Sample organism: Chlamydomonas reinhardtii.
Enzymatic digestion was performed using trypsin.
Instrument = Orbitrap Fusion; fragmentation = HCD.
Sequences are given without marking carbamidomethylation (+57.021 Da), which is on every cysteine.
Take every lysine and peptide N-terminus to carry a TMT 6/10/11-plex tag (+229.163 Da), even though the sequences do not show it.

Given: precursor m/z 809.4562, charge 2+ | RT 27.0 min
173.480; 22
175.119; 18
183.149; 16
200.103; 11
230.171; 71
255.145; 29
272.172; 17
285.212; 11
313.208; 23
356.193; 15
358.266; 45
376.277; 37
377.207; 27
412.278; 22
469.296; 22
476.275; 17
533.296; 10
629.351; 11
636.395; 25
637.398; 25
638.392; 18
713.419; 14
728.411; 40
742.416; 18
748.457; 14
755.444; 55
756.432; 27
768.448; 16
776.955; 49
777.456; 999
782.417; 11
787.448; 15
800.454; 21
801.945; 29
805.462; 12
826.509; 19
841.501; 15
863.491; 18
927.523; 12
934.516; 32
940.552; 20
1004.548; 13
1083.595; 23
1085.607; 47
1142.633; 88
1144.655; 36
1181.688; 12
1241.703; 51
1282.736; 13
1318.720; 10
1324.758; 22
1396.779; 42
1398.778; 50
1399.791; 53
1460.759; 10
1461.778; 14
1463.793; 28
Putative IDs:
- M[Oxidation]VGPFLGGLQTPR (prob. 99%)
Mods: oxidation on M1
Elemental formula: C70[13C]4H121N18[15N]O19S
Calculated mass: 1616.8911 Da
Precursor mass error: +4.1 ppm
Bond coverage: 8 of 12
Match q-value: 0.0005
Order not shown by the fragments: P4-F5, L9-T11
Peak identities: 175.119 -> y1, 272.172 -> y2, 728.411 -> y7, 841.501 -> y8, 1085.607 -> y10, 1142.633 -> y11, 1241.703 -> y12, 377.207 -> b1, 476.275 -> b2, 533.296 -> b3, 1004.548 -> b8, 255.145 -> y2-NH3, 356.193 -> y3-NH3, 412.278 -> b2-CH4SO, 469.296 -> b3-CH4SO, 713.419 -> b5-CH4SO, 826.509 -> b6-CH4SO, 940.552 -> b8-CH4SO, 1181.688 -> b10-CH4SO, 1282.736 -> b11-CH4SO, 777.456 -> prec-CH4SO^2, 800.454 -> prec-H2O^2, 230.171 -> cleaved tag